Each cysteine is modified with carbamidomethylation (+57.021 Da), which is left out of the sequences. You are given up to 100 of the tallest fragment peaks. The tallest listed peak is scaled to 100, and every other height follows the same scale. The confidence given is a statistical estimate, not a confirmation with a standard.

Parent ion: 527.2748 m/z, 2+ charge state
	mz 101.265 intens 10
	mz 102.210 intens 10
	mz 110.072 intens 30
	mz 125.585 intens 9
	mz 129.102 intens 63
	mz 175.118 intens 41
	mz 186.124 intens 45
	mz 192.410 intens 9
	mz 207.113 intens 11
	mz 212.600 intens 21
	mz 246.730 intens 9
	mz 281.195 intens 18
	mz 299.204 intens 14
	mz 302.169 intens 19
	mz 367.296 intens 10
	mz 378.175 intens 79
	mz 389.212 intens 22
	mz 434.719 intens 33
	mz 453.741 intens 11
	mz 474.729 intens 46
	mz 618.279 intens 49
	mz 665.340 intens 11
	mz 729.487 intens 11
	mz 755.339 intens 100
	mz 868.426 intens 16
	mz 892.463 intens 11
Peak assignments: 110.072 H immonium | 175.118 y1 | 186.124 b2 | 281.195 b3-H2O | 299.204 b3 | 378.175 y6++ | 389.212 y3 | 434.719 y7++ | 618.279 y5 | 665.340 b6 | 755.339 y6 | 868.426 y7
Likeliest peptide: GKIHNDVDR, high
Modifications: none; Chemical formula: C43H72N16O15; Precursor mass error: -1.2 ppm; Explained intensity: 65%; From protein: Galectin-2 (Lgals2, Q9CQW5); Neutral mass: 1052.535 Da

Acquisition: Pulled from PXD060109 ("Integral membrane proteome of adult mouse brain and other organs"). The biological source of the sample is Mus musculus. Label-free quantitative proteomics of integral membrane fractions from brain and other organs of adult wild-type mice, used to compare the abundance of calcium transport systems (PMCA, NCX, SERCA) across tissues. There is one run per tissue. Sample conditions: genotype: wild type; material: intestine; extract: integral membrane fraction (carbonate-extracted); time: adult. Proteolytic enzyme: trypsin.